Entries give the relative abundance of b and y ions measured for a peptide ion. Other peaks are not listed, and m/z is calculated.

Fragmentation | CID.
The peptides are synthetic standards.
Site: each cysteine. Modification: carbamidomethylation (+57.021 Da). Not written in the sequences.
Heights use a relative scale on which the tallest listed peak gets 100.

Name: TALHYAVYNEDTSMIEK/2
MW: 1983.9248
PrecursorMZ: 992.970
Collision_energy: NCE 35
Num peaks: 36
389.239 7 y3
423.235 15 b4
520.280 5 y4
533.740 1 y9²⁺
586.298 32 b5
607.312 5 y5
639.293 8 b11²⁺
657.336 29 b6
689.817 24 b12²⁺
700.324 2 y12²⁺
708.360 76 y6
756.404 59 b7
781.856 4 y13²⁺
798.854 2 b14²⁺
823.387 16 y7
850.385 97 y14²⁺
855.396 5 b15²⁺
906.927 29 y15²⁺
919.467 42 b8
942.446 5 y16²⁺
952.429 18 y8
1033.510 9 b9
1066.472 53 y9
1162.553 15 b10
1229.535 100 y10
1277.580 47 b11
1328.604 62 y11
1378.627 4 b12
1399.641 85 y12
1465.659 6 b13
1562.704 55 y13
1596.700 11 b14
1699.763 3 y14
1709.784 15 b15
1812.847 1 y15
1838.827 8 b16

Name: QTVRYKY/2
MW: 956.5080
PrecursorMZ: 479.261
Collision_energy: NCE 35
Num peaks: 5
182.081 100 y1
388.724 80 b6²⁺
728.409 40 y5
776.441 60 b6
829.457 20 y6

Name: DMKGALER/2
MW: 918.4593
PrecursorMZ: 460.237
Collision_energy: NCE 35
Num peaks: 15
175.119 6 y1
247.075 2 b2
304.162 2 y2
337.203 42 y6²⁺
373.181 1 b7²⁺
375.170 3 b3
402.723 100 y7²⁺
417.246 8 y3
432.191 14 b4
488.283 6 y4
503.228 4 b5
545.304 72 y5
616.312 3 b6
673.399 16 y6
745.355 4 b7

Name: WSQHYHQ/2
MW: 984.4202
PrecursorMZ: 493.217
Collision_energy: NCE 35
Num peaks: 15
147.076 32 y1
270.122 3 b4²⁺
274.119 13 b2
284.135 28 y2
356.662 9 y5²⁺
400.178 24 y6²⁺
402.177 90 b3
420.183 71 b6²⁺
447.199 61 y3
539.236 35 b4
584.258 54 y4
702.299 27 b5
712.316 28 y5
799.348 39 y6
839.358 100 b6

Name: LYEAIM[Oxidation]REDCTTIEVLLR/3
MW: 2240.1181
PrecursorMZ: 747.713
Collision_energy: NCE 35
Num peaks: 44
250.681 1 y4²⁺
277.155 7 b2
288.203 15 y2
371.745 3 y6²⁺
401.287 21 y3
406.197 5 b3
422.269 2 y7²⁺
447.231 3 b7²⁺
472.792 3 y8²⁺
477.234 9 b4
500.355 43 y4
511.752 5 b8²⁺
552.808 6 y9²⁺
569.266 17 b9²⁺
590.318 6 b5
610.321 7 y10²⁺
629.398 93 y5
649.281 19 b10²⁺
674.842 7 y11²⁺
699.805 13 b11²⁺
737.354 15 b6
742.482 42 y6
752.893 3 y12²⁺
806.871 21 b13²⁺
826.411 35 y13²⁺
843.530 34 y7
871.392 39 b14²⁺
882.953 31 y14²⁺
893.455 5 b7
918.471 44 y15²⁺
920.926 39 b15²⁺
944.578 21 y8
977.468 49 b16²⁺
982.993 100 y16²⁺
1022.498 5 b8
1034.010 15 b17²⁺
1064.524 9 y17²⁺
1104.608 9 y9
1137.525 10 b9
1219.635 4 y10
1297.555 4 b10
1348.678 4 y11
1398.603 3 b11
1499.651 2 b12

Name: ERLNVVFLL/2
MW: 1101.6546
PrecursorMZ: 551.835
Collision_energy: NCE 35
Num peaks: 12
245.186 8 y2
392.254 9 y3
429.745 15 b7²⁺
486.287 100 b8²⁺
487.313 2 y8²⁺
491.323 6 y4
513.278 3 b4
612.346 7 b5
704.434 1 y6
711.415 24 b6
858.483 24 b7
971.567 6 b8

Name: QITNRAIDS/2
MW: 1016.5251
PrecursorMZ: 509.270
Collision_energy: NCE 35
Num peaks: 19
221.077 23 y2
242.150 4 b2
334.161 4 y3
342.693 4 b6²⁺
343.198 5 b3
388.698 3 y7²⁺
399.235 13 b7²⁺
405.198 3 y4
445.241 9 y8²⁺
456.749 100 b8²⁺
457.241 27 b4
561.299 3 y5
613.342 7 b5
675.342 9 y6
684.379 18 b6
776.390 23 y7
797.463 70 b7
889.474 1 y8
912.490 4 b8

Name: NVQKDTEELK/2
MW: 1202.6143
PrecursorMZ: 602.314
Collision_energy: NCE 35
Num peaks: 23
214.119 15 b2
260.197 42 y2
310.169 2 y5²⁺
342.177 17 b3
343.677 3 b6²⁺
389.239 13 y3
408.198 3 b7²⁺
431.729 4 y7²⁺
470.272 6 b4
472.720 4 b8²⁺
495.759 31 y8²⁺
518.282 8 y4
529.262 4 b9²⁺
545.293 37 y9²⁺
585.299 100 b5
619.330 42 y5
686.347 5 b6
734.357 62 y6
815.389 17 b7
862.452 76 y7
944.432 55 b8
990.510 72 y8
1057.516 24 b9

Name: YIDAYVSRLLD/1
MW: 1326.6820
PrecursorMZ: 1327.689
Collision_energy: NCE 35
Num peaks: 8
463.219 1 b4
603.346 2 y5
865.478 3 y7
936.515 100 y8
968.484 12 b8
1081.568 12 b9
1164.626 2 y10
1194.652 38 b10

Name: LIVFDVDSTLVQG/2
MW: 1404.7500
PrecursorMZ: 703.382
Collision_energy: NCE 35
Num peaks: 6
588.339 17 b5
604.330 50 y6
687.408 100 b6
719.357 33 y7
1103.598 17 b10
1202.667 50 b11

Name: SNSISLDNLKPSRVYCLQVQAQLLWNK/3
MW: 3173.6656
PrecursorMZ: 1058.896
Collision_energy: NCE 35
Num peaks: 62
337.205 1 y5²⁺
401.235 2 y6²⁺
402.198 1 b4
436.753 5 y7²⁺
447.235 27 y3
489.230 4 b5
500.782 2 y8²⁺
536.785 7 b10²⁺
550.317 2 y9²⁺
560.319 16 y4
585.312 4 b11²⁺
602.314 3 b6
614.346 4 y10²⁺
628.828 8 b12²⁺
673.403 18 y5
706.878 7 b13²⁺
717.341 18 b7
750.903 4 y12²⁺
756.412 4 b14²⁺
801.462 14 y6
831.384 11 b8
832.435 12 y13²⁺
837.944 19 b15²⁺
872.499 35 y7
881.969 8 y14²⁺
917.959 10 b16²⁺
944.468 52 b9
960.020 15 y15²⁺
974.501 30 b17²⁺
1000.557 49 y8
1003.536 12 y16²⁺
1038.531 58 b18²⁺
1052.062 16 y17²⁺
1072.563 12 b10
1088.065 24 b19²⁺
1099.626 49 y9
1116.109 67 y18²⁺
1152.094 31 b20²⁺
1169.616 9 b11
1172.651 19 y19²⁺
1187.613 16 b21²⁺
1227.684 27 y10
1229.673 100 y20²⁺
1251.642 34 b22²⁺
1256.648 5 b12
1287.187 74 y21²⁺
1308.184 81 b23²⁺
1340.769 21 y11
1343.729 22 y22²⁺
1364.726 46 b24²⁺
1387.245 98 y23²⁺
1412.749 1 b13
1443.787 33 y24²⁺
1457.766 36 b25²⁺
1487.303 34 y25²⁺
1500.799 21 y12
1511.818 4 b14
1514.787 30 b26²⁺
1544.324 8 y26²⁺
1663.862 9 y13
1674.881 7 b15
1762.931 4 y14